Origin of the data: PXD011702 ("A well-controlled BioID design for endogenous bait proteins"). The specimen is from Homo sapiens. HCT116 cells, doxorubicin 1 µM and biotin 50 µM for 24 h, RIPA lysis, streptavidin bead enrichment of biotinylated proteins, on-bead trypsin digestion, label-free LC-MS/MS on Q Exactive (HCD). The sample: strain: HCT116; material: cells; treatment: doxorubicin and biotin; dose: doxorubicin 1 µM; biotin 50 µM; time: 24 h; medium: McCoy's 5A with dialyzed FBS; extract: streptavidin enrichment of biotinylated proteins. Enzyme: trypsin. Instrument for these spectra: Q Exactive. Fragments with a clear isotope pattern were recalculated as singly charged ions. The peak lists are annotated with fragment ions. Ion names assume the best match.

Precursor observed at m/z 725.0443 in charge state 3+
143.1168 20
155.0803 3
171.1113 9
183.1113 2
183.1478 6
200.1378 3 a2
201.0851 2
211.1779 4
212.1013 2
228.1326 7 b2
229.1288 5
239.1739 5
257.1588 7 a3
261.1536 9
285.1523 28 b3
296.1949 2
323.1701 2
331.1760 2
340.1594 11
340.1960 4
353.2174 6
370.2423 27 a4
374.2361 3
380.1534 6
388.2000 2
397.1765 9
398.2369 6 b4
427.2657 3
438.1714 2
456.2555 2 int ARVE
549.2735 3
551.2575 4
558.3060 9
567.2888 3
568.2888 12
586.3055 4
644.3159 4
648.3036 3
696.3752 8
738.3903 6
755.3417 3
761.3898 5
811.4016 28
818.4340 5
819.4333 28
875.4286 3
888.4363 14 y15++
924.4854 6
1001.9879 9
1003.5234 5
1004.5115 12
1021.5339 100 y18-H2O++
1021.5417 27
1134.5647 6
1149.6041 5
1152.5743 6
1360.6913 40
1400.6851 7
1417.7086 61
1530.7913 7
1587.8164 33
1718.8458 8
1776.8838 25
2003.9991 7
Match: LNGLNEEIARVELECETIK
Confidence in the match: 60%
Runners-up: other (40%)
Measured neutral mass: 2172.111 Da